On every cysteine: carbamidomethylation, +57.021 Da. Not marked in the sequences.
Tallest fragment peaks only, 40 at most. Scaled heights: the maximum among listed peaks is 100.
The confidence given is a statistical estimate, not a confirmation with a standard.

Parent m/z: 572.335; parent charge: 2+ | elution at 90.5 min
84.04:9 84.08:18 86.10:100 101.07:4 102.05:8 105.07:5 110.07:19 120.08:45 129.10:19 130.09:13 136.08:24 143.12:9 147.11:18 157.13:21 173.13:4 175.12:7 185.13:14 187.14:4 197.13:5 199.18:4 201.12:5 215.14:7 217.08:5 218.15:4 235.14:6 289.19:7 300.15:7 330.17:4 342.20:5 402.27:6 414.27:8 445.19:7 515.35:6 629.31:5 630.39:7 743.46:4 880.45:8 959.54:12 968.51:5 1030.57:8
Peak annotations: y1 147.11 | y2 218.15 | y3 289.19 | y4 402.27 | y5 515.35 | y6 630.39 | y7 743.46 | y9 959.54 | y10 1030.57 | b2 185.13 | b3 300.15 | b6 629.31 | y1-H2O 129.10 | y1-NH3 130.09 | y2-NH3 201.12 | a2 157.13 | int TL-CO 187.14 | int TL-H2O 197.13 | int TL 215.14 | int DT 217.08 | int DTL 330.17 | int LDI 342.20 | int DTLD 445.19 | immonium K-NH3 84.08 | immonium L/I 86.10
Rank 1: LADTLDIIAAK (confident, 99%)
Matched intensity: 65%
Backbone bonds with an ion: 10 of 10
Measured neutral mass: 1142.655 Da

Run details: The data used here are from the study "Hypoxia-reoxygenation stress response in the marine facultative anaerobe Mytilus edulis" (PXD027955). organism=Mytilus edulis. Sample conditions: material: digestive gland mitochondria; extract: phosphoprotein enrichment; treatment: normoxic control. The protease used was trypsin. The mass spectrometer was Q Exactive.